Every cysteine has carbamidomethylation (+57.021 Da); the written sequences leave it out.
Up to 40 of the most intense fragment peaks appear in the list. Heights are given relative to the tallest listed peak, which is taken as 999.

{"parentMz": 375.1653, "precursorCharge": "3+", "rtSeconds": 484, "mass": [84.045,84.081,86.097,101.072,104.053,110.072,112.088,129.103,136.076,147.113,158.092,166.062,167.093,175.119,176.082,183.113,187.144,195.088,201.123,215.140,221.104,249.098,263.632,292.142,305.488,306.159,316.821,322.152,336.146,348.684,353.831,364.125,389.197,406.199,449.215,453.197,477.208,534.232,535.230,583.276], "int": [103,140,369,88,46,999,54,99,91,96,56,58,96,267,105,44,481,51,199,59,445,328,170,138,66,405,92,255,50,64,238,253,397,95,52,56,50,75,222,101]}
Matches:
  [-17.0265]-QHDLGHM[+15.9949]MR - 75%
  [-17.0265]-QHDLGHMM[+15.9949]R - 25%
The doubt is over which residue is modified.
Annotated peaks (top candidate): 84.05 [a1], 86.10 [immonium L/I], 101.07 [immonium Q], 104.05 [immonium M], 110.07 [immonium H], 112.09 [immonium R-NH3], 158.09 [y1-NH3], 167.09 [internal-GH-CO], 175.12 [y1], 195.09 [internal-GH], 221.10 [a2], 249.10 [b2], 306.16 [y2], 336.15 [b6++], 353.83 [precursor-CH4SO+++], 364.13 [b3], 389.20 [y3-CH4SO], 449.22 [a4], 453.20 [y3], 477.21 [b4], 534.23 [b5], 583.28 [y5-CH4SO]

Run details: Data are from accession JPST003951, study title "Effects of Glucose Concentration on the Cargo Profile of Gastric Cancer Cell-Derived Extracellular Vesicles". Derived from Mus musculus. The sample: strain: GAN-KP gastric cancer cells; material: extracellular vesicles from conditioned medium. The proteins had been digested by trypsin. Acquisition instrument: Q Exactive.